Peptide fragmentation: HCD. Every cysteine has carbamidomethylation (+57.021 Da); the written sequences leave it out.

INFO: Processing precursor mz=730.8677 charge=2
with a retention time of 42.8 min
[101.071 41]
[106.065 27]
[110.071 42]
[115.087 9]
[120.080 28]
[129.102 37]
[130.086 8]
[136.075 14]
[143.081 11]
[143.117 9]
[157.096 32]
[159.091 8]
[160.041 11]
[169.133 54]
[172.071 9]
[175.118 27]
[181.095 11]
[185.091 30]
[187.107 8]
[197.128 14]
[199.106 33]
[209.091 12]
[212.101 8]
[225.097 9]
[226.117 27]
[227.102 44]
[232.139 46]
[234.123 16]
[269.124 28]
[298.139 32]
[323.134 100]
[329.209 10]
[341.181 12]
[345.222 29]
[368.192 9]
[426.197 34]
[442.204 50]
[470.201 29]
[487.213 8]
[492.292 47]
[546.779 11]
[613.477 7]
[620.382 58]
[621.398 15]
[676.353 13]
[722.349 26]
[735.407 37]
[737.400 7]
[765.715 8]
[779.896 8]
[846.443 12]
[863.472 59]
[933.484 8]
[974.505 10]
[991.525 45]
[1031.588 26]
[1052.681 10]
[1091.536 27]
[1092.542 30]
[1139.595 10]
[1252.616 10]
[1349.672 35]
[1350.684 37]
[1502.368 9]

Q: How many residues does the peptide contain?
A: Length: 12 residues.

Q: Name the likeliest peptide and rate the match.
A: (pyro)-QPNFQQDKFLGR (confidence 0.99)

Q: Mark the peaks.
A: 175.118 -> y1 | 232.139 -> y2 | 345.222 -> y3 | 492.292 -> y4 | 620.382 -> y5 | 735.407 -> y6 | 863.472 -> y7 | 991.525 -> y8 | 1349.672 -> y11 | 209.091 -> b2 | 323.134 -> b3 | 470.201 -> b4 | 846.443 -> y7-NH3 | 974.505 -> y8-NH3 | 181.095 -> a2 | 442.204 -> a4 | 722.349 -> p-NH3^2 | 101.071 -> Q immonium | 120.080 -> F immonium | 1350.684 -> y11 M+1